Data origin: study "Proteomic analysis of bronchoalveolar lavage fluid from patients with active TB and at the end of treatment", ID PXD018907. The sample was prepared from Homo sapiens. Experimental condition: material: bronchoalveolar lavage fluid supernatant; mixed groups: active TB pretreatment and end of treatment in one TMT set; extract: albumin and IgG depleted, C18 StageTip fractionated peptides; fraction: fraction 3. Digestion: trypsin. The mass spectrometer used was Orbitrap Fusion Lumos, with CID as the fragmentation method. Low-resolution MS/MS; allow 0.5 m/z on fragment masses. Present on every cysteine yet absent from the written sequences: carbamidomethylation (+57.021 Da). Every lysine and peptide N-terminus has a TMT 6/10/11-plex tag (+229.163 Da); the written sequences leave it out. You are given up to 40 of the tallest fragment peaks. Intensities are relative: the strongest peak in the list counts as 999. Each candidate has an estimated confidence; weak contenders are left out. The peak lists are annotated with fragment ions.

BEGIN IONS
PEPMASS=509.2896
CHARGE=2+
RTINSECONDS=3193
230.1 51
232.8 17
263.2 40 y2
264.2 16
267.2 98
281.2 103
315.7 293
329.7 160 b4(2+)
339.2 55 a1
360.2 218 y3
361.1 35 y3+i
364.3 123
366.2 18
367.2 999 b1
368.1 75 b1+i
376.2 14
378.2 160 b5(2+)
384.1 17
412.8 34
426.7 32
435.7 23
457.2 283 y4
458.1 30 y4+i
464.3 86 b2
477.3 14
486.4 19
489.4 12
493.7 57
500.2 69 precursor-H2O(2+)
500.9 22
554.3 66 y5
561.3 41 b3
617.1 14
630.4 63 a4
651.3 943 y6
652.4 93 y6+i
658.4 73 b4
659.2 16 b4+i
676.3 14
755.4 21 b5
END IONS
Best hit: HPPPPPF - 99%
Modifications: only the fixed ones | Calculated monoisotopic mass: 1016.5646 Da | Precursor error: +0.0 ppm | Matched intensity: 78% | Bond coverage: 5 of 6 | From protein: Proline-rich protein 4 (PRR4, Q16378) | Protein positions: 82-88 | Cleavage: one end was not made by the enzyme